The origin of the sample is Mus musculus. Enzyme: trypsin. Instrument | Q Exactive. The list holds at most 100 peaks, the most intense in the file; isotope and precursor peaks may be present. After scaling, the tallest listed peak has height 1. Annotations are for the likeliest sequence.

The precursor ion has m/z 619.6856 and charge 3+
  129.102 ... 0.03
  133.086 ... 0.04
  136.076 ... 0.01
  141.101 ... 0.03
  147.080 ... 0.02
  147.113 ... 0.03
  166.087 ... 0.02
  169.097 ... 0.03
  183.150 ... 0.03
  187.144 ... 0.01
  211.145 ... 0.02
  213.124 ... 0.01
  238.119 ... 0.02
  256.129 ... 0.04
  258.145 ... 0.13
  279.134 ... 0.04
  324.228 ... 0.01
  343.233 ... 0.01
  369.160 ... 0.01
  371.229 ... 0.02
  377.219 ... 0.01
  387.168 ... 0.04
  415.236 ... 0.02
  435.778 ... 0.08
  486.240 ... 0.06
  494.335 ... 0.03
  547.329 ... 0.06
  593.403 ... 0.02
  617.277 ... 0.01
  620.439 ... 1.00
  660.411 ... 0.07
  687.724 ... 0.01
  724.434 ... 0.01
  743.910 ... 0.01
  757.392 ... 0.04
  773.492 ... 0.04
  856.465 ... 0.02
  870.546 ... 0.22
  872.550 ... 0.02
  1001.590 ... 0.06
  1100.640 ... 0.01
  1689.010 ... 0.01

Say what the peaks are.
y1	147.113
y3	377.219
y5	547.329
y6	660.411
y7	773.492
y8	870.546
y8^2+	435.778
y9	1001.590
y14^2+	743.910
b3	258.145
b4	371.229
b8	757.392
b9	856.465
y1-H2O	129.102
a4	343.233
int. PA-CO	141.101
int. PA	169.097
int. LP-CO	183.150
int. LP	211.145
int. PAS-H2O	238.119
int. PAS	256.129
int. LLP	324.228
int. PASM	387.168
int. PASMV	486.240
int. PLLGL	494.335
int. PLLGLV	593.403
int. PASMVM	617.277

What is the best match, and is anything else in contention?
SGLLPASMVMPLLGLVMK
Chance of being right: 99%